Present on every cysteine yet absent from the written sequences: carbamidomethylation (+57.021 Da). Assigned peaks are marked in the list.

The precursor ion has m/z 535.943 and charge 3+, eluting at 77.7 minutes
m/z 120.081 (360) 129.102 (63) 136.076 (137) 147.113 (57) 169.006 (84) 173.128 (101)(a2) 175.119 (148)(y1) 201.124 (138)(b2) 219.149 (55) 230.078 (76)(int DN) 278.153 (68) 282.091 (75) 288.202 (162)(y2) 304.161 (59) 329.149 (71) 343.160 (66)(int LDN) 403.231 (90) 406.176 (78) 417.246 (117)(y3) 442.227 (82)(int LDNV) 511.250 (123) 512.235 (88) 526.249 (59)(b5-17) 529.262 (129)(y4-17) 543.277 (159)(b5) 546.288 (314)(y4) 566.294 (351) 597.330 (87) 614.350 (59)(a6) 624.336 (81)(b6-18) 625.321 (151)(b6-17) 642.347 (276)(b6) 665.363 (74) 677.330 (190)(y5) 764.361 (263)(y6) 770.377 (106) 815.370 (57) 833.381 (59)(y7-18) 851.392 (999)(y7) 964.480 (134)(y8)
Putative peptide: LSLDNVISSMEELR
Confidence: 99%
Bonds covered: 10 of 13
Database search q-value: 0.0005
Species: Psylliodes chrysocephalus

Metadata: The biological material was derived from Psylliodes chrysocephalus. Experimental condition: material: whole body, adult females (pool of 4). Protease for the digest: trypsin. Acquisition: HCD on Q Exactive.